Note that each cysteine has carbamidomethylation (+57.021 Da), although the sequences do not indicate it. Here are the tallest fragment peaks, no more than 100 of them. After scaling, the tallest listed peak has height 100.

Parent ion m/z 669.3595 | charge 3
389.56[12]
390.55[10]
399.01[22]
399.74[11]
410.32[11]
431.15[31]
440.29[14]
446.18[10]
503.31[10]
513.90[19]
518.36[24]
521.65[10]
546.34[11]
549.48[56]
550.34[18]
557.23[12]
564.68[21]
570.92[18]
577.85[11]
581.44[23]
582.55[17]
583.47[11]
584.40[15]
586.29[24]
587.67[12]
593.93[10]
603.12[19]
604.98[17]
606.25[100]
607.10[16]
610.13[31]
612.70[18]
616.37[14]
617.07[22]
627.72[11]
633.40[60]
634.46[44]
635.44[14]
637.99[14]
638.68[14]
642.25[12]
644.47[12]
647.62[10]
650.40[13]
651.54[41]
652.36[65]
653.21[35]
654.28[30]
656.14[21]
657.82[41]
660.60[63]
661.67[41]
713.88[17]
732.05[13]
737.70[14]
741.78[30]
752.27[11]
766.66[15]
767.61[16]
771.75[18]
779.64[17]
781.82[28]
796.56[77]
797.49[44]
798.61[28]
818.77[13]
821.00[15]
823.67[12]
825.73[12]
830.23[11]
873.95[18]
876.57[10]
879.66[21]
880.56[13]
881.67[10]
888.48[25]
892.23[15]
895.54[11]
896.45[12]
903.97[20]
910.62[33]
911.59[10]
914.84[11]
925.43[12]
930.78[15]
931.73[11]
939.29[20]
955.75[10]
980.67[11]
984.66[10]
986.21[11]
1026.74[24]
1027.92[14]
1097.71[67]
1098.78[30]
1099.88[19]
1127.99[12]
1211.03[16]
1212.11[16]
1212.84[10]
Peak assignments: b10^2+ at 513.90, y4 at 518.36, b11^2+ at 549.48, b6 at 581.44, b12^2+ at 606.25, y5-NH3 at 616.37, y5 at 633.40, b7 at 652.36, b7 iso1 at 653.21, y6 at 796.56, y6 iso1 at 797.49, b9 at 879.66, b9 iso1 at 880.56, b17^2+ at 930.78, b10 at 1026.74, b10 iso1 at 1027.92, b11 at 1097.71, b11 iso1 at 1098.78
Best candidate: ISGPLIANIFALYDENQK 0.99
Modified residues: none; Molecular formula: C92H144N22O28; Calculated monoisotopic mass: 2005.0520 Da; Precursor error: +2.3 ppm; Backbone bonds with an ion: 9 of 17; Organism: Selaginella moellendorffii; Order taken from the database: I1-I6, N8-I9, E15-Q17

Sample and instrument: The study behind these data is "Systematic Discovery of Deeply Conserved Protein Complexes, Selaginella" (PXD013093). Organism: Selaginella moellendorffii. Co-fractionation mass spectrometry of a native protein extract from the spike moss Selaginella moellendorffii to discover conserved protein complexes. One extract from green tissue was separated by size exclusion chromatography and by a triple-column ion exchange series, and each fraction was analysed by LC-MS/MS. Recorded for this sample: run type: fraction series; material: green tissue; extract: native protein extract, size exclusion chromatography; fraction: SEC fraction 30. Digestion: trypsin. Measurements were performed with Orbitrap Fusion Lumos as the instrument. MS2 resolution: low (0.5 m/z tolerance).